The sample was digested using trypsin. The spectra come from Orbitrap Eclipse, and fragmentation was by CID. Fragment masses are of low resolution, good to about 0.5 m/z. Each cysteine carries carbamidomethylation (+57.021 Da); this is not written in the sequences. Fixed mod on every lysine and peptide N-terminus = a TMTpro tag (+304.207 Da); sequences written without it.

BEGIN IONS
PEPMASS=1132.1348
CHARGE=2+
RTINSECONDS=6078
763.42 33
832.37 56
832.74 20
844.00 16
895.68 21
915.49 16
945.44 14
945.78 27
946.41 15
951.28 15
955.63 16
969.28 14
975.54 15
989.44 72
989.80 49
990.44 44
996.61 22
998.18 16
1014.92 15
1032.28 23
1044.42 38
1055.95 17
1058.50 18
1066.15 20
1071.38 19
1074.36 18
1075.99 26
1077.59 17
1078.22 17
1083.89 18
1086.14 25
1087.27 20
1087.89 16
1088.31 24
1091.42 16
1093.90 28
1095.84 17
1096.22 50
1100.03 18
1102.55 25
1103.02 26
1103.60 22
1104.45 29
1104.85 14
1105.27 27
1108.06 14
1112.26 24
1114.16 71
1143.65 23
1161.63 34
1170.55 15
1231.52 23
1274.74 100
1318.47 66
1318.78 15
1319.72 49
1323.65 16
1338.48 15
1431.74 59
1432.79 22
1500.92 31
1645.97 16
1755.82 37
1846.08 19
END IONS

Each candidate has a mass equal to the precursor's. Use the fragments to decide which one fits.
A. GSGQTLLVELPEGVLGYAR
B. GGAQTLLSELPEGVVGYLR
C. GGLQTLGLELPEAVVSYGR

B fits best. Counting the matched b and y ions gives 2 for A, 15 for B and 2 for C.

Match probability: 0.99
Peak assignments: 763.42 = y7, 832.37 = b6, 945.78 = b7, 989.44 = y9, 1102.55 = y10, 1143.65 = b9-18, 1161.63 = b9, 1231.52 = y11, 1274.74 = b10, 1318.47 = y12, 1431.74 = y13, 1432.79 = y13 isotope, 1500.92 = b12, 1645.97 = y15, 1755.82 = b15